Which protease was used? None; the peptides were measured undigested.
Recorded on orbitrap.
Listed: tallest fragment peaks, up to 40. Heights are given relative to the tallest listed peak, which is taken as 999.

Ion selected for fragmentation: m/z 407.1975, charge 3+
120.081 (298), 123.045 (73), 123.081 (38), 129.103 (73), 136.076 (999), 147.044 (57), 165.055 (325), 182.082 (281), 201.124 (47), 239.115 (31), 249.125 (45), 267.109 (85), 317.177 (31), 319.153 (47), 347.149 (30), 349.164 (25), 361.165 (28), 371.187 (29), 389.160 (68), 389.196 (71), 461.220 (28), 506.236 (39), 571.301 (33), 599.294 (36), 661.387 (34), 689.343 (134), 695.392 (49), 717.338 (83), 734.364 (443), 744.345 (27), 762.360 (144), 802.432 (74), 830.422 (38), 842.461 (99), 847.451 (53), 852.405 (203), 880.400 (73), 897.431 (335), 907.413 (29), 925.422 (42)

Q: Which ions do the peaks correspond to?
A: immonium F at 120.081; immonium Y at 136.076; y1 at 182.082; a2 at 239.115; b2 at 267.109; a5 at 571.301; b5 at 599.294; a6 at 734.364; b6-H2O at 744.345; b6 at 762.360; a7 at 897.431; b7-H2O at 907.413; b7 at 925.422

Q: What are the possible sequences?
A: HEKGFYYIY
Reliability: very high, 99%

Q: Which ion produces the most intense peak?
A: For m/z 136.076, the assignment is immonium Y: the immonium ion of tyrosine.

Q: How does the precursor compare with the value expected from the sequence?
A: The expected m/z is 407.1976, making the error -0.2 ppm.

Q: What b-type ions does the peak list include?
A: b2, b5, b6 and b7.